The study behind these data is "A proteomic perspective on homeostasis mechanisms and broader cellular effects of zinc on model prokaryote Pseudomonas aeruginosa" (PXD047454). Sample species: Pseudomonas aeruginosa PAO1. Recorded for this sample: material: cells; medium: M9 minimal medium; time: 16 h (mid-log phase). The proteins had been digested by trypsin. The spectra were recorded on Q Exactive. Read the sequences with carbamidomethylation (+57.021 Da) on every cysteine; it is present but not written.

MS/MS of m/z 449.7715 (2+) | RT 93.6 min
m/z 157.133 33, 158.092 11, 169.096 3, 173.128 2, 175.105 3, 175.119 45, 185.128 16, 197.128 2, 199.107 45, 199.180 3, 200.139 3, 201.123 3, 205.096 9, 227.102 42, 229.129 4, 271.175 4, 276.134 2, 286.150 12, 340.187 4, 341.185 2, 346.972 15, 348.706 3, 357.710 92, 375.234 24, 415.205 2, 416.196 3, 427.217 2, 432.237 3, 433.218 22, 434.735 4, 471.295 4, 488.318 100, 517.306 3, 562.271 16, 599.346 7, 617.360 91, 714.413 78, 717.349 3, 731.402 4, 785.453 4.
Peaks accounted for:
| m/z | ion |
|---|---|
| 175.119 | y1 |
| 375.234 | y3 |
| 488.318 | y4 |
| 617.360 | y5 |
| 714.413 | y6 |
| 357.710 | y6(2+) |
| 785.453 | y7 |
| 185.128 | b2 |
| 158.092 | y1-NH3 |
| 271.175 | y2-NH3 |
| 471.295 | y4-NH3 |
| 599.346 | y5-H2O |
| 348.706 | y6-H2O(2+) |
| 157.133 | a2 |
| 169.096 | internal AP |
| 173.128 | internal LS-CO |
| 199.107 | internal PE-CO |
| 201.123 | internal LS |
| 227.102 | internal PE |
| 340.187 | internal PEL |
| 427.217 | internal PELS |
Top candidate: LAPELSLR - 99%
Mass error: +0.1 ppm
Share of listed intensity explained: 84%
Organism: Pseudomonas aeruginosa
Residues the ladder does not order: S6-L7